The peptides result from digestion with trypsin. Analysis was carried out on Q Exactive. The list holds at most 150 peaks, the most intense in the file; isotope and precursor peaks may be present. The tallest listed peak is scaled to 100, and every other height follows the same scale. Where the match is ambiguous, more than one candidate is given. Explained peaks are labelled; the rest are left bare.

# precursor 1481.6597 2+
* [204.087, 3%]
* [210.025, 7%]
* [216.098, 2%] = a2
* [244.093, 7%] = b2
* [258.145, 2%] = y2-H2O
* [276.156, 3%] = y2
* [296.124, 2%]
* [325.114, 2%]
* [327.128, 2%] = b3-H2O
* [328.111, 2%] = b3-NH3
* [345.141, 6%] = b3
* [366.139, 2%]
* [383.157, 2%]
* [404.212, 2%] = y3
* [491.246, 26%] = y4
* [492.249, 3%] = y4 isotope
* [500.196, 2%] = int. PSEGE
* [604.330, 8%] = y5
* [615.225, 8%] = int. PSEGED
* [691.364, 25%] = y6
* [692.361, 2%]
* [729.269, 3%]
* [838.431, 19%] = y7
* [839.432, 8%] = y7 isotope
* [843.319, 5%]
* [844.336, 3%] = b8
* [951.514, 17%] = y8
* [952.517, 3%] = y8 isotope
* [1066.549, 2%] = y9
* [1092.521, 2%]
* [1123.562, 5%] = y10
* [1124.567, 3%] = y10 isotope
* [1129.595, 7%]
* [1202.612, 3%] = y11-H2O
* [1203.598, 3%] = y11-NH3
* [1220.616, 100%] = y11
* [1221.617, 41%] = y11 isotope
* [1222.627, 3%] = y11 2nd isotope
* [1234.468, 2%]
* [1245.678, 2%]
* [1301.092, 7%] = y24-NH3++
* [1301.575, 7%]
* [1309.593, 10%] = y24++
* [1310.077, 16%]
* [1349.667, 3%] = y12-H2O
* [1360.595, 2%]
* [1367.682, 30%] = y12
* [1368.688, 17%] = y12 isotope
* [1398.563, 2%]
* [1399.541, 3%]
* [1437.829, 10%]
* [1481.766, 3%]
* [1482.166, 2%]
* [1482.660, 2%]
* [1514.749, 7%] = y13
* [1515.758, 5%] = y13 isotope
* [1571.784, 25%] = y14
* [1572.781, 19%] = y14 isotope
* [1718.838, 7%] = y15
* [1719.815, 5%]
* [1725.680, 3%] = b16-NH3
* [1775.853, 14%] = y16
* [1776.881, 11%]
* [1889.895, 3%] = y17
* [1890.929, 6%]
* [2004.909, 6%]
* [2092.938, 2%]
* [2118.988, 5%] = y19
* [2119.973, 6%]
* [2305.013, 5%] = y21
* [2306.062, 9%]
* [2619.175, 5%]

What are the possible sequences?
1) NETPSEGEDNNGFGFFPGDIFSLSQEK (0.99)

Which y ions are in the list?
y2, y3, y4, y5, y6, y7, y8, y9, y10, y11, y12, y13, y14, y15, y16, y17, y19, y21 and y24.

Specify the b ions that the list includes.
b2, b3 and b8.